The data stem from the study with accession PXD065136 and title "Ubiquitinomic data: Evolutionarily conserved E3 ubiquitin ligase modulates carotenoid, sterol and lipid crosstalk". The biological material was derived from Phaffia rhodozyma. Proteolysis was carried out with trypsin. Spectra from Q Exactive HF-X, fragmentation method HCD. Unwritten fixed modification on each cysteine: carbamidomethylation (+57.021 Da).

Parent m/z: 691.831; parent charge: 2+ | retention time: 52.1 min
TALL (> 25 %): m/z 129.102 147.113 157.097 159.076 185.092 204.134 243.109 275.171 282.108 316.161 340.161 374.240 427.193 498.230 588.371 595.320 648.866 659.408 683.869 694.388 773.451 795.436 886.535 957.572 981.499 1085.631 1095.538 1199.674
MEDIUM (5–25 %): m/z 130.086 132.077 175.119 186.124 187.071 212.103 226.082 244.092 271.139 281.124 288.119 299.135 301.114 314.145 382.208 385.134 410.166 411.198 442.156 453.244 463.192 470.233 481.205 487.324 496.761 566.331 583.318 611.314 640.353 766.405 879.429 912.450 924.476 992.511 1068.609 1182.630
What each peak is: y1 +R (175.119); y5 (595.320); y6 +V (694.388); y7 +T (795.436); y8 +E (924.476); y9 +G (981.499); y10 +N (1095.538); b2 +TG (159.076); b3 +E (288.119); b4-NH3 (385.134); b5-NH3 (442.156); internal GEN (301.114)
Call: TGENGETVGSYLR
Estimated probability: 0.99
Modifications: none
Calculated mass: 1381.6474 Da
Matched intensity: 21%
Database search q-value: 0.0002
Source protein: 26S proteasome regulatory subunit RPN2 (A0A0F7SWE1)
Protein's organism: Phaffia rhodozyma
Further peaks fit a co-eluting peptide: SPNQALNATIVAGK, charge 2, m/z 692.38; its peaks: y1 (147.113); b2 (185.092); y2 (204.134); y3 (275.171); b3 (299.135); y4 (374.240); b4 (427.193); y5 (487.324); b5 (498.230); y6 (588.371); b6 (611.314); y7 (659.408); y8 (773.451); y9 (886.535); y10 (957.572); y11 (1085.631); y12 (1199.674)